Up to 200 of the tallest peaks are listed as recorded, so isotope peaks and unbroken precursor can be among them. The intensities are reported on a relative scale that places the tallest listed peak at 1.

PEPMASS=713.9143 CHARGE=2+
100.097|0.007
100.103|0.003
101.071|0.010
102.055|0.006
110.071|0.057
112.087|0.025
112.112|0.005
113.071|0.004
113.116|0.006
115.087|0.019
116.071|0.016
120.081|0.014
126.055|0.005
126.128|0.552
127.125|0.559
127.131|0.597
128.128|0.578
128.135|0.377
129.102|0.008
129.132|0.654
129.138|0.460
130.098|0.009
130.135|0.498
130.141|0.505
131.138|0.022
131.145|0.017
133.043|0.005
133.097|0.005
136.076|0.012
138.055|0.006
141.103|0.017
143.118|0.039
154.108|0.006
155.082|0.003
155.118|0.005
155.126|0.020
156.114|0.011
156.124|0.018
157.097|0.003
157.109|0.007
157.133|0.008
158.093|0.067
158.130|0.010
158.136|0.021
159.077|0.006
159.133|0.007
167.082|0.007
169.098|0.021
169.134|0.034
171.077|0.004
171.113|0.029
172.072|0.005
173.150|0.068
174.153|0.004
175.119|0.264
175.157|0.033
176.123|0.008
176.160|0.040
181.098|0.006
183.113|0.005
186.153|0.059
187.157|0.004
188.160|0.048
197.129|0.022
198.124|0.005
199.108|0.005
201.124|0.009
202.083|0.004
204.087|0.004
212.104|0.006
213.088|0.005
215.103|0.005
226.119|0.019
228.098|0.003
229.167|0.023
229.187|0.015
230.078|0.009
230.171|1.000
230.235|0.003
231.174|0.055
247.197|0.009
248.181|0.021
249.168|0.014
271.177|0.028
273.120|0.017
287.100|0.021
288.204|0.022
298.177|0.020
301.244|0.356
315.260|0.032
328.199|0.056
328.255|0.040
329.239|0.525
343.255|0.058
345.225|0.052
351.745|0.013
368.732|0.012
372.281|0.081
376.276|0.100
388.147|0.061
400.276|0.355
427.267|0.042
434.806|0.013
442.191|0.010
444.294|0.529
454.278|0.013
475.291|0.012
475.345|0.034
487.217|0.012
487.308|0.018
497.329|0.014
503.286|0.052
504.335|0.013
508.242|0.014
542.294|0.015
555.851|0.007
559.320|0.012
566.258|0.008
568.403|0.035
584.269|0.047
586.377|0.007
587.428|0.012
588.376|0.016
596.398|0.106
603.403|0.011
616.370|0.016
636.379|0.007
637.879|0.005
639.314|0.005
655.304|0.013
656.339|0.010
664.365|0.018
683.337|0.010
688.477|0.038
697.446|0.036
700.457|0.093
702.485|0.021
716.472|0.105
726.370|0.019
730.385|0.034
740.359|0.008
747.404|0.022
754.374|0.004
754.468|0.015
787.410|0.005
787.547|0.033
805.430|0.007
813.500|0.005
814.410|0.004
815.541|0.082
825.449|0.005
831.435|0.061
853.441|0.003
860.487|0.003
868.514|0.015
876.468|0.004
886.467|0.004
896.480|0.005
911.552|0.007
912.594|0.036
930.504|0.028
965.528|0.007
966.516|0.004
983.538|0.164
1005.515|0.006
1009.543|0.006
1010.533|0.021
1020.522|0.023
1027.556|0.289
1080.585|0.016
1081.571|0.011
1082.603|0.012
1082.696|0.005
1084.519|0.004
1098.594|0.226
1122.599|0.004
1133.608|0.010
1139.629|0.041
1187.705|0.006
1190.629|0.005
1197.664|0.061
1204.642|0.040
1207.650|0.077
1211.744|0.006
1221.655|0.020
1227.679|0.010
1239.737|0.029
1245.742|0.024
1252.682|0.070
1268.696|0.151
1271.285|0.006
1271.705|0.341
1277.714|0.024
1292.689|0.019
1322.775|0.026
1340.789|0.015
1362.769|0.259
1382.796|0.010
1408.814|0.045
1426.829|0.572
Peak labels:
175.119	y1 +R
288.204	y2 +I
345.225	y3 +G
444.294	y4 +V
559.320	y5 +D
730.385	y7 +GN
831.435	y8 +T
930.504	y9 +V
1027.556	y10 +P
1098.594	y11 +A
329.239	b1 +(tmt)-V
400.276	b2 +A
497.329	b3 +P
596.398	b4 +V
697.446	b5 +T
754.468	b6 +G
868.514	b7 +N
983.538	b8 +D
1082.603	b9 +V
1139.629	b10 +G
157.109	y1-H2O
158.093	y1-NH3
271.177	y2-NH3
328.199	y3-NH3
427.267	y4-NH3
542.294	y5-NH3
656.339	y6-NH3
814.410	y8-NH3
1009.543	y10-H2O
1010.533	y10-NH3
1080.585	y11-H2O
1081.571	y11-NH3
965.528	b8-H2O
966.516	b8-NH3
1122.599	b10-NH3
301.244	a1
372.281	a2
568.403	a4
1426.829	p
129.102	VG-CO internal
141.103	AP-CO internal
143.118	GI-CO internal
157.097	VG internal
159.077	TG internal
169.098	AP internal
169.134	PV-CO internal
171.113	GI internal
172.072	GN internal
183.113	VT-H2O internal
197.129	PV internal
201.124	VT internal
202.083	ND-CO internal
215.103	DV internal
230.078	ND internal
273.120	TGN internal
287.100	GND internal
298.177	PVT internal
388.147	TGND internal
584.269	PVTGND internal
112.087	imm(R-NH3)
230.171	intact tag
126.128	reporter
127.125	reporter
127.131	reporter
128.128	reporter
128.135	reporter
129.132	reporter
129.138	reporter
130.135	reporter
130.141	reporter
131.138	reporter
131.145	reporter
176.123	y1 M+1
231.174	intact tag M+1
Suggested sequence: (tmt)-VAPVTGNDVGIR, probability 99%
Modified residues: a TMT 6/10/11-plex tag on the N-terminus
Elemental formula: C59[13C]4H108N17[15N]O19
Error: -0.2 ppm
Intensity explained: 77%
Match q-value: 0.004
Measured neutral mass: 1425.814 Da
Termini: one end was not made by the enzyme
Residues the ladder does not order: none

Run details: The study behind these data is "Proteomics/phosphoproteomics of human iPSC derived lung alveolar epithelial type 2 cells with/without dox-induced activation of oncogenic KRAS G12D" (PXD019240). Sample species: Homo sapiens. The sample: strain: iPSC line with NKX2-1 GFP and SFTPC tdTomato reporters; material: iPSC-derived alveolar epithelial type 2 cells; genotype: doxycycline-inducible KRAS G12D in AAVS1; extract: whole proteome; tmt mix: doxycycline vs vehicle. Enzyme used for proteolysis: trypsin. Acquisition was done on Q Exactive HF-X. The peak lists were processed by MaxQuant, which moves fragments of known charge to their 1+ m/z.